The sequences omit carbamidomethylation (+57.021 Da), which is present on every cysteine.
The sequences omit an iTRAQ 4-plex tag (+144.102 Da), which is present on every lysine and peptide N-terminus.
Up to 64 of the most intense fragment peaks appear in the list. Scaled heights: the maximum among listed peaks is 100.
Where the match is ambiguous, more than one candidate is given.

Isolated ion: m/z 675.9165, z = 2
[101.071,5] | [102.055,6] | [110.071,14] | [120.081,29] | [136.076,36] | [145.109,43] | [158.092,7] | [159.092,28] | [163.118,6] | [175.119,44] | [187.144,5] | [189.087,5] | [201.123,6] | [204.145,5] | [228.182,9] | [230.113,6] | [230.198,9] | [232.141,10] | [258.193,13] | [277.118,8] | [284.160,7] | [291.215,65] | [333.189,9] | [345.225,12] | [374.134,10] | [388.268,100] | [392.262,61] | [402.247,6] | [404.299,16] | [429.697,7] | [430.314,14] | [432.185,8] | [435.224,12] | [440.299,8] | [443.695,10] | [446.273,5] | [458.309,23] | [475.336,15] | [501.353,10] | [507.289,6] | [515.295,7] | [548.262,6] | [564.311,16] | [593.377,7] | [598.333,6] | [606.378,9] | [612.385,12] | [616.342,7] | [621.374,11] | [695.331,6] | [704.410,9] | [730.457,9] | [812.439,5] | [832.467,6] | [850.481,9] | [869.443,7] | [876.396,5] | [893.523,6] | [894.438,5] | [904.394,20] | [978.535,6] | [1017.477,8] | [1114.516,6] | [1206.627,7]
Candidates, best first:
  LSLYTQLPK (99%)
Modifications: only the fixed ones; Elemental formula: C58[13C]6H107N13[15N]2O16; Share of listed intensity explained: 45%; Backbone bonds with an ion: 7 of 8; Protein: Serine (or cysteine) peptidase inhibitor, clade A (alpha-1 antiproteinase, antitrypsin), member 16 (Serpina16, D3Z660); Residues: 52-60; Organism: Mus musculus; Observed mass: 1349.818 Da; Peptide ends: one end was not made by the enzyme; Order not shown by the fragments: T5-Q6
Fragment annotation:
101.071 imm(Q)
136.076 imm(Y)
145.109 intact tag
230.198 a1
258.193 b1
291.215 y1
345.225 b2
388.268 y2
430.314 a3
440.299 b3-18
458.309 b3
501.353 y3
593.377 a4
612.385 y4-17
621.374 b4
704.410 b5-18
730.457 y5
832.467 b6-18
850.481 b6
893.523 y6

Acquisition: The sample comes from Mus musculus. Recorded for this sample: material: sperm; itraq mix: Cmtm4 knockout and wild type. The proteins were cleaved with trypsin. For these measurements the instrument was Q Exactive.